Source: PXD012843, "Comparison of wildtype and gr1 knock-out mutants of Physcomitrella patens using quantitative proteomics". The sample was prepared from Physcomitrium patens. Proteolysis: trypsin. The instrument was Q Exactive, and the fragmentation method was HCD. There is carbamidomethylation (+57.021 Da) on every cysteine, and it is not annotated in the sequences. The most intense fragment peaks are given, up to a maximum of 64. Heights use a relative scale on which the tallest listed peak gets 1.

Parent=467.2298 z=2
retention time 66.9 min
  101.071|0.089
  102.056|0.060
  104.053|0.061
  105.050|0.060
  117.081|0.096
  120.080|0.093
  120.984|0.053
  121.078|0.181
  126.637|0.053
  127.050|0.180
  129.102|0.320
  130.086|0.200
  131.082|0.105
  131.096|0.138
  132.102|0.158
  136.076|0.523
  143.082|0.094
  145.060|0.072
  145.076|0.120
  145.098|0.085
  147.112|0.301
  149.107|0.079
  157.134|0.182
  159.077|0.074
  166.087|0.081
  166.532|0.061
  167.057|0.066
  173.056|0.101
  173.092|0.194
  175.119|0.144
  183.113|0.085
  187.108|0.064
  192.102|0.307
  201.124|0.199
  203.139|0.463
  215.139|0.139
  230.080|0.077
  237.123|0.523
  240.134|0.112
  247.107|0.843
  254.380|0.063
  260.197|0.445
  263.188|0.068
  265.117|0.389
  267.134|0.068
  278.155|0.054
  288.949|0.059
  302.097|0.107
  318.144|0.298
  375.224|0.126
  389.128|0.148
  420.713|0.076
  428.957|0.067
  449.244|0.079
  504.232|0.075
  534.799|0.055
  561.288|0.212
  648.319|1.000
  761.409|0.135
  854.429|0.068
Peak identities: 129.102 y(1)-H2O, 130.086 y(1)-NH3, 145.060 a(2), 147.112 y(1), 173.056 b(2), 260.197 y(2), 302.097 ADD internal, 375.224 y(3), 389.128 SADD internal, 561.288 y(5), 648.319 y(6), 761.409 y(7)
Best match: GDISADDLK
Confidence: 0.99
PTMs: none
Molecular formula: C38H64N10O17
Error: -0.0 ppm
Share of listed intensity explained: 30%
Bonds covered: 6 of 8
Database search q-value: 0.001
Order taken from the database: G1-D2, A5-D6